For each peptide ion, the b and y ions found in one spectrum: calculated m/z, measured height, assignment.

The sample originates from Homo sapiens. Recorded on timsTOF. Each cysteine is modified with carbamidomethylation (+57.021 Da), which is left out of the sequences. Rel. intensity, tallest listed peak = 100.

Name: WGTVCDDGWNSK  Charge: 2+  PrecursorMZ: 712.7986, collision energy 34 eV
1238.511=69 = y11;1181.489=39 = y10;1080.442=28 = y9;
1077.409=38 = b9;981.373=100 = y8;891.330=56 = b8;
834.309=53 = b7;821.342=39 = y7;719.282=54 = b6;
706.315=78 = y6;591.289=60 = y5;534.267=72 = y4;
444.224=41 = b4;348.188=56 = y3;345.156=90 = b3

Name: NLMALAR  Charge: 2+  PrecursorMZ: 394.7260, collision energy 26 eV
674.402=23 = y6;561.318=100 = y5;543.296=8 = b5;
430.277=48 = y4;359.240=24 = y3;359.175=18 = b3;
246.156=22 = y2

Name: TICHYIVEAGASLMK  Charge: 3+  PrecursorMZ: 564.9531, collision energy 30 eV
1215.583=27 = b11;1181.623=40 = y11;1087.524=32 = b9;
1018.560=60 = y10;1016.487=9 = b8;905.476=36 = y9;
887.444=45 = b7;806.408=58 = y8;796.402=28 = y14++;
788.376=100 = b6;739.860=72 = y13++;677.365=54 = y7;
675.292=61 = b5;659.845=40 = y12++;606.328=75 = y6;
549.307=33 = y5;544.266=65 = b9++;512.229=15 = b4;
508.747=41 = b8++;478.269=23 = y4;453.242=41 = y9++;
391.237=31 = y3;375.170=39 = b3;338.150=25 = b5++;
278.153=25 = y2

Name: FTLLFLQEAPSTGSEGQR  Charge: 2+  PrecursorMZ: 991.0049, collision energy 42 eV
1359.650=94 = y13;1246.566=75 = y12;1118.507=24 = y11;
1063.582=29 = b9;992.545=35 = b8;989.465=88 = y10;
918.428=35 = y9;863.503=82 = b7;821.375=68 = y8;
735.444=64 = b6;734.343=83 = y7;633.295=33 = y6;
622.360=100 = b5;489.242=77 = y4;475.292=47 = b4;
360.199=39 = y3

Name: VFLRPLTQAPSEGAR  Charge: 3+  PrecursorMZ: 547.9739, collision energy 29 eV
1126.585=24 = y11;1026.609=26 = b9;955.572=22 = b8;
916.448=28 = y9;827.514=11 = b7;815.401=34 = y8;
771.923=42 = y14++;726.466=52 = b6;698.883=23 = b13++;
698.389=29 = y13++;687.342=45 = y7;641.847=63 = y12++;
616.305=100 = y6;613.382=54 = b5;519.252=45 = y5;
516.329=25 = b4;478.290=72 = b8++;432.220=16 = y4;
414.261=34 = b7++;363.737=60 = b6++;308.656=77 = y6++;
303.178=21 = y3;247.144=40 = b2

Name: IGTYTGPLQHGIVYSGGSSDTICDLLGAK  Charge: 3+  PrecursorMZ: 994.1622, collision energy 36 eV
1643.758=31 = y16;1480.695=27 = y15;1417.687=35 = b28++;
1393.663=32 = y14;1355.163=22 = y26++;1353.658=28 = b26++;
1337.721=24 = b13;1336.641=32 = y13;1279.620=35 = y12;
1273.631=40 = y25++;1238.653=46 = b12;1223.108=52 = y24++;
1194.597=33 = y23++;1192.588=30 = y11;1183.060=44 = b23++;
1146.070=67 = y22++;1125.569=29 = b11;1105.556=66 = y10;
1103.045=25 = b22++;1089.528=49 = y21++;1068.547=47 = b10;
1046.503=80 = b21++;1025.499=60 = y20++;995.979=67 = b20++;
990.529=59 = y9;938.465=31 = b19++;931.488=27 = b9;
894.949=58 = b18++;889.481=40 = y8;871.917=31 = y17++;
822.923=59 = b16++;822.383=42 = y16++;803.430=24 = b8;
794.412=61 = b15++;776.397=59 = y7;750.896=19 = b14++;
740.851=67 = y15++;697.335=29 = y14++;669.364=100 = b13++;
668.824=46 = y13++;640.314=51 = y12++;619.830=67 = b12++;
616.366=44 = y6;563.288=52 = b11++;536.271=51 = b5;
501.340=41 = y5;435.224=72 = b4;388.255=51 = y4;
275.171=46 = y3

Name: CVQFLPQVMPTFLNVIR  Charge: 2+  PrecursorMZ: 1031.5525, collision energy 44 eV
1527.872=40 = y13;1414.787=100 = y12;1103.538=35 = b9;
1090.608=37 = y9;972.497=30 = b8;959.567=55 = y8;
873.429=18 = b7;862.515=46 = y7;761.467=34 = y6;
745.370=24 = b6;648.317=58 = b5;614.398=19 = y5;
535.233=59 = b4;501.314=24 = y4;388.165=49 = b3;
260.106=24 = b2

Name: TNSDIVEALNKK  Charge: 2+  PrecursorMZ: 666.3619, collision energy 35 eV
1230.669=67 = y11;1116.626=65 = y10;1029.594=42 = y9;
914.567=61 = y8;830.389=38 = b8;801.483=47 = y7;
702.414=73 = y6;630.309=100 = b6;573.372=73 = y5;
418.157=43 = b4;389.251=64 = y3;303.130=61 = b3;
216.098=95 = b2

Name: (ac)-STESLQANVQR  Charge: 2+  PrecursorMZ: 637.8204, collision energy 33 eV
1044.543=35 = y9;915.501=86 = y8;828.469=74 = y7;
759.352=35 = b7;715.385=100 = y6;688.315=55 = b6;
587.326=46 = y5;560.256=33 = b5;516.289=57 = y4;
447.172=26 = b4;402.246=50 = y3;360.140=59 = b3;
303.178=54 = y2;231.098=84 = b2

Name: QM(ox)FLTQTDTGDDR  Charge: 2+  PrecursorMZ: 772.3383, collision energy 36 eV
1268.575=39 = y11;1121.507=18 = y10;1008.423=41 = y9;
907.375=100 = y8;866.408=30 = b7;779.317=55 = y7;
765.360=36 = b6;678.269=40 = y6;637.301=25 = b5;
563.242=64 = y5;536.254=26 = b4;462.194=52 = y4;
423.170=72 = b3;276.101=57 = b2

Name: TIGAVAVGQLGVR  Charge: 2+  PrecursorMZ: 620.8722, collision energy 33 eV
1026.605=63 = y11;969.584=20 = y10;898.547=73 = y9;
799.478=69 = y8;728.441=41 = y7;669.393=25 = b8;
629.373=100 = y6;612.372=18 = b7;572.352=17 = y5;
513.303=24 = b6;442.266=49 = b5;343.198=38 = b4;
272.160=21 = b3

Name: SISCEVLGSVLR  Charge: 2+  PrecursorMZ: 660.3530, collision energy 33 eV
1119.583=7 = y10;1032.551=18 = y9;1032.503=16 = b10;
872.520=15 = y8;789.381=8 = b7;743.477=31 = y7;
676.297=12 = b6;644.409=25 = y6;577.229=14 = b5;
531.325=100 = y5;474.303=18 = y4;448.186=25 = b4;
387.271=20 = y3;288.203=15 = y2;288.155=26 = b3

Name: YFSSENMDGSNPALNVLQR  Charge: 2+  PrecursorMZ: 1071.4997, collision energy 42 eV
1657.796=63 = y15;1528.754=42 = y14;1400.542=32 = b13;
1283.670=93 = y12;1232.452=53 = b11;1168.643=45 = y11;
1031.377=75 = b9;1024.590=80 = y9;974.356=71 = b8;
910.547=55 = y8;859.329=82 = b7;813.494=54 = y7;
742.457=58 = y6;728.289=65 = b6;629.373=86 = y5;
614.246=71 = b5;515.330=83 = y4;416.262=100 = y3;
398.171=73 = b3

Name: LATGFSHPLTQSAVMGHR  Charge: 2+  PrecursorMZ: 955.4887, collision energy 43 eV
1196.620=56 = y11;924.494=56 = b9;885.436=61 = y8;
714.357=68 = b7;500.240=100 = y4